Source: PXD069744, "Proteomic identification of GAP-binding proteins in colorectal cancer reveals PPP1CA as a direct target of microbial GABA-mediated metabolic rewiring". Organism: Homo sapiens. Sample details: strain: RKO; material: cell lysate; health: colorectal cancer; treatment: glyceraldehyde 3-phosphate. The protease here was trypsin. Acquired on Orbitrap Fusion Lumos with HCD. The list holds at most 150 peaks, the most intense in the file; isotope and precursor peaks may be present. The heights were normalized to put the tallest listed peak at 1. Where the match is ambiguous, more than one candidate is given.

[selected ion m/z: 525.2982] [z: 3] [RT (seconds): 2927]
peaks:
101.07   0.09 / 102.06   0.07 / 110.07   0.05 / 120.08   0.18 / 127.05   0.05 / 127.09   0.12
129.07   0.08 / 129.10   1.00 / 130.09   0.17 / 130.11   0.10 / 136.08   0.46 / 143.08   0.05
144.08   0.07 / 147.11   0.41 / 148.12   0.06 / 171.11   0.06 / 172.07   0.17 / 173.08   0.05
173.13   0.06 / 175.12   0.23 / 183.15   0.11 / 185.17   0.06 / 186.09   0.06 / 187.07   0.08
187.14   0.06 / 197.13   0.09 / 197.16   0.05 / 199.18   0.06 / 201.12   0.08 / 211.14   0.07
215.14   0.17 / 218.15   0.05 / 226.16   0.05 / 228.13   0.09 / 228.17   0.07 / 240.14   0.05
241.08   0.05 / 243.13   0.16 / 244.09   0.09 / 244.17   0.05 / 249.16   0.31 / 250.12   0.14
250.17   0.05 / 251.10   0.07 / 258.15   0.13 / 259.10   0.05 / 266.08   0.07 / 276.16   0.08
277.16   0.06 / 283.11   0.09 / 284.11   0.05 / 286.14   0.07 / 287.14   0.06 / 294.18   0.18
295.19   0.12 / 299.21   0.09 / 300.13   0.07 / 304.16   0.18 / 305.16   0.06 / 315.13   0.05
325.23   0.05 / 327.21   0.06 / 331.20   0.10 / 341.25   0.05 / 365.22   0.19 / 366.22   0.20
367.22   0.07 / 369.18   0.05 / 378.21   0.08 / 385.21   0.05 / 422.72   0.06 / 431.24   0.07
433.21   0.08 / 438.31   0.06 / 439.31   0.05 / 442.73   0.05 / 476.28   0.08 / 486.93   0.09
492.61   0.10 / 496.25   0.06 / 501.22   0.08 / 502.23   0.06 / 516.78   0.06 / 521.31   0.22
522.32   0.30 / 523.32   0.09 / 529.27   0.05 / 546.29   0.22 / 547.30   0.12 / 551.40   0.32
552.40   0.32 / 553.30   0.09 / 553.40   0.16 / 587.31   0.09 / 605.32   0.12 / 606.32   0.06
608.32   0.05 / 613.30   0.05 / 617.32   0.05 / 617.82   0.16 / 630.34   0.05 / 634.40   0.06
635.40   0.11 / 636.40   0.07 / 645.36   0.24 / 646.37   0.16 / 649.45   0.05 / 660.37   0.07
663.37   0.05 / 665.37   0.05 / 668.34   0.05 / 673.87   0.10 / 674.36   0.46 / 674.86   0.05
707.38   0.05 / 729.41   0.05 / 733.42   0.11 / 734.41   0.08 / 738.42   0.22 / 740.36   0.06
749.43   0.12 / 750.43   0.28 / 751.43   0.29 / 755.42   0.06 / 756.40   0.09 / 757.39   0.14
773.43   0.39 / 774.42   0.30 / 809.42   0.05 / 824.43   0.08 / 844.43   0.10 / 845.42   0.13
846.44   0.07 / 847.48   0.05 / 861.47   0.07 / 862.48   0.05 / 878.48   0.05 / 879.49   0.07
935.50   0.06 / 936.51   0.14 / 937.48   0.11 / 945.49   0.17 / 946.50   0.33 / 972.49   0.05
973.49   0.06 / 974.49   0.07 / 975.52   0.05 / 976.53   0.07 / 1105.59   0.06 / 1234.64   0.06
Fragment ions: 102.06 -> immonium E, 129.10 -> y1-H2O, 130.09 -> y1-NH3, 130.11 -> y1-H2O 13C, 147.11 -> y1, 148.12 -> y1 13C, 211.14 -> b2-NH3, 228.17 -> b2, 258.15 -> y2-H2O, 276.16 -> y2, 341.25 -> b3, 476.28 -> y4, 587.31 -> y5-H2O, 605.32 -> y5, 606.32 -> y5 13C, 608.32 -> y10-H2O++, 617.32 -> y10++, 673.87 -> y11++, 729.41 -> y12-NH3++, 733.42 -> y6, 734.41 -> y6 13C, 824.43 -> b7-NH3
Peptide: VKLEEQ[+0.9840]LKETVEK
Conf.: 85%
Close rivals: none found
Formula: C69H120N16O25; Calculated monoisotopic mass: 1572.8611 Da; Matched intensity: 18%; Backbone bonds with an ion: 7 of 12